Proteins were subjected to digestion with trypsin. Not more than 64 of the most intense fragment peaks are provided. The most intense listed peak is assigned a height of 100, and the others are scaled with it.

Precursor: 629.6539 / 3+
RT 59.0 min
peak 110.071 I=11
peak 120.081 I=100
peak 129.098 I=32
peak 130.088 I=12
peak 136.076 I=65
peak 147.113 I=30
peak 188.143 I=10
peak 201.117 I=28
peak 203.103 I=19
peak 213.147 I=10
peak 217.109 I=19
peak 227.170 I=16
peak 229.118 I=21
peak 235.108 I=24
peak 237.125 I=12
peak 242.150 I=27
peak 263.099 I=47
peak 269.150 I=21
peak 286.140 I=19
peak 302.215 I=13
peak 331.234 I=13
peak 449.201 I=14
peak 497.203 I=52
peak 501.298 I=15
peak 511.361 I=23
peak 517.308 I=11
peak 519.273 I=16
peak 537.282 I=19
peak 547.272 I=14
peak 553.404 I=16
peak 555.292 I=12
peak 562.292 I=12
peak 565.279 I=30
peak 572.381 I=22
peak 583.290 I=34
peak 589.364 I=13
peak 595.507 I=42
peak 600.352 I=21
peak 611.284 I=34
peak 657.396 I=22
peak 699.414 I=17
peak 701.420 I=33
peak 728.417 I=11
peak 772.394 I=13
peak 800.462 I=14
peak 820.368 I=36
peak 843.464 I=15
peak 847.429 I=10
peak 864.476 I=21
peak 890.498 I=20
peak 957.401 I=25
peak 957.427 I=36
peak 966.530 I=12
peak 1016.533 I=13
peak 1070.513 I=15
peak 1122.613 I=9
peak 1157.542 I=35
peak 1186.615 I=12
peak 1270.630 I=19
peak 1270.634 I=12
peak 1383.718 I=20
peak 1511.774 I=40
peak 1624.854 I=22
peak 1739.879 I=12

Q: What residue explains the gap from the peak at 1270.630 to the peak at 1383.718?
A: Measured gap 113.088 versus residue mass 113.084: a match to leucine or isoleucine (L/I).

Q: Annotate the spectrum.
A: 147.11 is y1, 203.10 is y3²⁺, 820.37 is y8, 957.43 is y9, 1070.51 is y10, 1157.54 is y11, 1270.63 is y12, 1383.72 is y13, 1511.77 is y15, 1624.85 is y16, 1739.88 is y17, 263.10 is b2, 130.09 is y1-NH3, 235.11 is a2, 242.15 is LGA internal, 286.14 is DLG internal, 110.07 is H immonium, 120.08 is F immonium

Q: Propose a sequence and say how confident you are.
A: FDLGALLSLHGEASAEEK
Match confidence: confident

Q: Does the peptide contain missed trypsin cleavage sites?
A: No site was missed.

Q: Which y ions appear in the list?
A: y1, y3, y8, y9, y10, y11, y12, y13, y15, y16 and y17.

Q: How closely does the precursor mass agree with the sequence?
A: Referenced to the computed m/z of 629.6547, the error is -1.2 ppm.

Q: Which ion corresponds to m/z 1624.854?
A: The signal at m/z 1624.854 is annotated y16: the last 16 residues (LGALLSLHGEASAEEK), charge 1+.